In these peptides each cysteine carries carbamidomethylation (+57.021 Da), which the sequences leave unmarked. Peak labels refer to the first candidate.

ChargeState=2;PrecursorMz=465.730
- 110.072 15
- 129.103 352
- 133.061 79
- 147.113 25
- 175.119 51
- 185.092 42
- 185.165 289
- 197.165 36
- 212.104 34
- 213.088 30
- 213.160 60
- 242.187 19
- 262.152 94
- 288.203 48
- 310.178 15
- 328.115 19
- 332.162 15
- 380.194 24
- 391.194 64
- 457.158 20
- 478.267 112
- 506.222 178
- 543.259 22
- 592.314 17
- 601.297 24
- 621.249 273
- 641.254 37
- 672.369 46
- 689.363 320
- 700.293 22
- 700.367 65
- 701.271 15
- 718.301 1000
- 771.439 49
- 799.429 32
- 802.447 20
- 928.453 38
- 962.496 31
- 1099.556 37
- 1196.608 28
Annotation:
175.12,y1 +R
262.15,y2 +S
391.19,y3 +E
506.22,y4 +D
621.25,y5 +D
718.30,y6 +P
213.16,b2 +LV
700.29,y6-H2O
701.27,y6-NH3
185.17,a2
185.09,internal PD-CO
213.09,internal PD
328.12,internal PDD
457.16,internal PDDE
Peptide: LVPDDESR
Confidence: 0.99
Mods: none
Elemental formula: C38H63N11O16
Calculated monoisotopic mass: 929.4454 Da
Share of listed intensity explained: 58%
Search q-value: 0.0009
Protein match: Uncharacterized protein (Tb11.01.8770, Q380Y7)
Protein positions: 244-251
Taxon: Trypanosoma brucei
Measured neutral mass: 929.445 Da

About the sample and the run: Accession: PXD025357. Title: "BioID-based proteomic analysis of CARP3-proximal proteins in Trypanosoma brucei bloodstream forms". Derived from Trypanosoma brucei. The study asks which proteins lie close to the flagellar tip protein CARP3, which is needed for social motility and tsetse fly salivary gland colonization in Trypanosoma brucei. Sample details: material: cells; time: bloodstream form. The peptides come from proteins digested with trypsin. The instrument in this experiment was Q Exactive. The software merged each recognised isotope cluster into one peak at charge 1.